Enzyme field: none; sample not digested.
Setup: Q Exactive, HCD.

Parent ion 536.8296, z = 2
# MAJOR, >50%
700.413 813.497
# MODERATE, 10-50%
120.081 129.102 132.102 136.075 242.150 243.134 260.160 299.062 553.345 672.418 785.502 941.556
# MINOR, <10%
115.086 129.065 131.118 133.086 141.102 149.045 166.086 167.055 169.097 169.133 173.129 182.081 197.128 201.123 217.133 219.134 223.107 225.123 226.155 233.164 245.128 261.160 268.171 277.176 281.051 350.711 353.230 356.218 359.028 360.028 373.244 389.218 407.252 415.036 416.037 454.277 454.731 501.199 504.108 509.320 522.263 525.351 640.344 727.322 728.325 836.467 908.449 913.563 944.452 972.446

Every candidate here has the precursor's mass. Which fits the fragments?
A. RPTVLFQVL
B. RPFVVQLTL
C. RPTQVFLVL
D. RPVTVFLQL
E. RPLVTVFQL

The answer is RPVTVFLQL, option D. Matching b and y ions: 3 for A, 3 for B, 2 for C, 12 for D and 5 for E.

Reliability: 0.99
Interpreted peaks:
- immonium F, 120.081
- y1, 132.102
- int PV-CO, 169.133
- int VT-CO, 173.129
- int PV, 197.128
- int VT, 201.123
- int FL-CO, 233.164
- y2-H2O, 242.150
- y2-NH3, 243.134
- y2, 260.160
- int FL, 261.160
- b5-H2O++, 268.171
- b5++, 277.176
- b6++, 350.711
- b3, 353.230
- y3-NH3, 356.218
- y3, 373.244
- int FLQ, 389.218
- b7++, 407.252
- b4, 454.277
- a5, 525.351
- b5, 553.345
- a6, 672.418
- b6, 700.413
- a7, 785.502
- b7, 813.497
- a8, 913.563
- b8, 941.556